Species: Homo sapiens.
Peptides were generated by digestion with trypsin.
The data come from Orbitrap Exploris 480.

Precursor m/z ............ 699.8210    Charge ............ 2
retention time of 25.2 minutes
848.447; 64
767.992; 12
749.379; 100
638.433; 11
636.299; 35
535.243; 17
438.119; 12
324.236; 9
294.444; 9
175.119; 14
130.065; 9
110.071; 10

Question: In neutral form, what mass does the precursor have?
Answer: Neutral mass = 2 × (m/z − 1.00728) = 1397.627 Da.

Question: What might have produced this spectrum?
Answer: C(mmts)SSNLVLTGSSER - 0.99

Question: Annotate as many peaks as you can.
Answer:
175.12: y1+
438.12: b4+
535.24: y5+
636.30: y6+
749.38: y7+
848.45: y8+

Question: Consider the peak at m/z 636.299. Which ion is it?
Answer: m/z 636.299 is assigned as y6+, that is, the last 6 residues (TGSSER), charge 1+.

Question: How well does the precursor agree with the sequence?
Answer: From the calculated m/z, 699.8212, an error of -0.3 ppm follows.